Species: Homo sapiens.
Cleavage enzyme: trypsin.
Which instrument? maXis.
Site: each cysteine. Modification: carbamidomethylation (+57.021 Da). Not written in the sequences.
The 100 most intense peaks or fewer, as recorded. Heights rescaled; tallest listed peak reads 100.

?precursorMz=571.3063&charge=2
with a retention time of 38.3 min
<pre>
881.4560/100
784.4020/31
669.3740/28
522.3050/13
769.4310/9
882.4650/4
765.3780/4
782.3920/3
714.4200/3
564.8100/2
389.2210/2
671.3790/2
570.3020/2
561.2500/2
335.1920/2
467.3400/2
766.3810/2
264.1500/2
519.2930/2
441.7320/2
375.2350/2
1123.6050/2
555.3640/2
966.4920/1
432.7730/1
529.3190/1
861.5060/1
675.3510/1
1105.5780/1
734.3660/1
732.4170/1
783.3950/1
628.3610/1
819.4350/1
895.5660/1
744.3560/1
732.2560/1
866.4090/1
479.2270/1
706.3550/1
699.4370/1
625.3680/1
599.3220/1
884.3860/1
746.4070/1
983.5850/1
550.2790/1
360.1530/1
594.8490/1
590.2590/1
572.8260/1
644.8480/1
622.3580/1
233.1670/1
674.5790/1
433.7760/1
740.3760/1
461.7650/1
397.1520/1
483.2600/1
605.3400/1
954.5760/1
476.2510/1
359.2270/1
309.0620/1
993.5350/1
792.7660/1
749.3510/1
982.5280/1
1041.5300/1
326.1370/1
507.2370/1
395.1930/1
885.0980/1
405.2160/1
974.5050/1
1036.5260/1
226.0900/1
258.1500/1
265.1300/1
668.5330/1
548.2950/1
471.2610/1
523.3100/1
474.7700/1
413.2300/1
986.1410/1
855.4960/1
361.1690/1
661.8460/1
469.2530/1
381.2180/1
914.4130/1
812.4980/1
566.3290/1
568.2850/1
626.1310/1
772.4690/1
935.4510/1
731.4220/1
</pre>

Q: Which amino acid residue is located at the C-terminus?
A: Valine, V.

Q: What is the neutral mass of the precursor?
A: The calculation (m/z − 1.00728) × 2 returns 1140.598 Da.

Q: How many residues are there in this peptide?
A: Residue count: 9.

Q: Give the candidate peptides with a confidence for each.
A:
  LFPDFFTRV (prob. 0.99)

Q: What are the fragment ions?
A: 375.2350 is y3, 522.3050 is y4, 669.3740 is y5, 335.1920 is y5 2+, 784.4020 is y6, 881.4560 is y7, 233.1670 is a2, 523.3100 is y4 isotope, 882.4650 is y7 isotope

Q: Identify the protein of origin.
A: Myeloblastin (PRTN3, P24158), residues 228 to 236.

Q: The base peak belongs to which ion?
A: At m/z 881.4560 the ion is y7, which denotes the last 7 residues (PDFFTRV), charge 1+.

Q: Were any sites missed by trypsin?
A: Cleavage did not occur after R8; the total is 1.